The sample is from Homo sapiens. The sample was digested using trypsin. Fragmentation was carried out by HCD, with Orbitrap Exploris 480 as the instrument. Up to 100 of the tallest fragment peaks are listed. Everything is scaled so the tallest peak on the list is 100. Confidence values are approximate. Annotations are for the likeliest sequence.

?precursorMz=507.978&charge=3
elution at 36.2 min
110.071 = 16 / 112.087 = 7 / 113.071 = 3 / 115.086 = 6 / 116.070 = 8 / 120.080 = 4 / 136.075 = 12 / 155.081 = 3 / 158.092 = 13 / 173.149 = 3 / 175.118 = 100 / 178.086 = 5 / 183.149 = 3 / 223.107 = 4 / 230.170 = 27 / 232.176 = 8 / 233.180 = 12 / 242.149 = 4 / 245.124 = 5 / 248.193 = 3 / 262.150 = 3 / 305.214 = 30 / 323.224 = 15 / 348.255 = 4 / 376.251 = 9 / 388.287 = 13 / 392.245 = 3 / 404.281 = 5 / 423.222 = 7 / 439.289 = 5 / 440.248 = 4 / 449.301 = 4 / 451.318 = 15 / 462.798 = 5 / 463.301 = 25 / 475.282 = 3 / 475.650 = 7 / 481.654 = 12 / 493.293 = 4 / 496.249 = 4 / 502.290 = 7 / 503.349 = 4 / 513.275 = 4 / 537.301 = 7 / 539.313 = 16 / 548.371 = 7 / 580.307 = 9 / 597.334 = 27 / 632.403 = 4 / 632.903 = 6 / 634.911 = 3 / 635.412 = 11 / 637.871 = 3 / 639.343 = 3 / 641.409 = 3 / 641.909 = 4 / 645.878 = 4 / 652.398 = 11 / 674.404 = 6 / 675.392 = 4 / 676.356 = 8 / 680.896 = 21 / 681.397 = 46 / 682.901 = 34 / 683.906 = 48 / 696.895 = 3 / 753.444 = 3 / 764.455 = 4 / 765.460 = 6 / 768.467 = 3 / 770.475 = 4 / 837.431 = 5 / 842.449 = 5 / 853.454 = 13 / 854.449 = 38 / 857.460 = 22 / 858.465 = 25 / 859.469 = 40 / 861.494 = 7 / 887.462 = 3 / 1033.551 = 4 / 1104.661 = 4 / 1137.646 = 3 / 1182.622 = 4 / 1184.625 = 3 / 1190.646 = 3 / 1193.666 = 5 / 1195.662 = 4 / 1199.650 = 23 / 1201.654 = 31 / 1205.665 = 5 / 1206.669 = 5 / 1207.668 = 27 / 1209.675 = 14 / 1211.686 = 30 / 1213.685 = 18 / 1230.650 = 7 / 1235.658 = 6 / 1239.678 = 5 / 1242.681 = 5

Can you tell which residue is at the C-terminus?
That is arginine (R).

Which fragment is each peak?
- y1, 175.118
- y5, 597.334
- b1, 392.245
- b2, 493.293
- b3++, 463.301
- b7++, 674.404
- y1-NH3, 158.092
- y5-NH3, 580.307
- b2-H2O, 475.282
- R-NH3 immonium, 112.087
- tag ion, 305.214

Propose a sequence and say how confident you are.
[TMTpro]-STK[TMTpro]PPLDR (0.85)

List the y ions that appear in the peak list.
y1 and y5.

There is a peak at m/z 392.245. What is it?
The peak at m/z 392.245 is the ion b1, which here means the first residue (S), charge 1+.

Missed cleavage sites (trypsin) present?
The peptide contains none.

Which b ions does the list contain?
b1, b2, b3 and b7.